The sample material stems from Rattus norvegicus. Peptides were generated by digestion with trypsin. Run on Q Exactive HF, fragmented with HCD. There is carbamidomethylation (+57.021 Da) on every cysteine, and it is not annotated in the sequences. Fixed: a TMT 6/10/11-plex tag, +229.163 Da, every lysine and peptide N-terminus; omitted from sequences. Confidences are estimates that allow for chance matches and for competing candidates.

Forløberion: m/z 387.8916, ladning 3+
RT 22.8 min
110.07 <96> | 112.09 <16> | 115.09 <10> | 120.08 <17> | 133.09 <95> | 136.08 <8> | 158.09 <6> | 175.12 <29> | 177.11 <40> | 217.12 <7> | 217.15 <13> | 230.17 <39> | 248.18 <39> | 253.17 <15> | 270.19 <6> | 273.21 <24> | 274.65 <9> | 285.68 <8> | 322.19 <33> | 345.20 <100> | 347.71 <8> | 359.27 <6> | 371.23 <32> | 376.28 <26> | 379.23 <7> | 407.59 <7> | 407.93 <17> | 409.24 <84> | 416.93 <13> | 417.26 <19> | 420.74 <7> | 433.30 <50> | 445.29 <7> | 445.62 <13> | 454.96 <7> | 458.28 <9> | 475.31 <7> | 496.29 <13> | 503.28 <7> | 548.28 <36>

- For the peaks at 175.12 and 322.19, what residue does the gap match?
  The peaks are 147.07 apart, matching phenylalanine (F) with residue mass 147.07.

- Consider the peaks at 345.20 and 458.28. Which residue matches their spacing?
  Gap: 113.08 | Match: leucine or isoleucine (L/I) | Residue mass: 113.08

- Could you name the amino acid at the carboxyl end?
  R, that is, arginine.

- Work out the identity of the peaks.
  112.09: immonium R-NH3; 120.08: immonium F; 158.09: y1-NH3; 175.12: y1; 230.17: whole tag; 274.65: y4 2+; 322.19: y2; 345.20: b1; 347.71: b4-NH3 2+; 409.24: y6 2+; 420.74: b5 2+; 458.28: b2; 496.29: int(IRPE); 548.28: y4

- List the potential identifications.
  DIRPEFR
How sure: 98%
Runners-up: nothing close

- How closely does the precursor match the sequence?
  The calculated m/z is 387.8908, so the error is +2.1 ppm.

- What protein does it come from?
  Nuclear factor 1 (Nfix, A0ABK0L5U4), residues 154 to 160.

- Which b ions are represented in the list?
  b1, b2 and b5.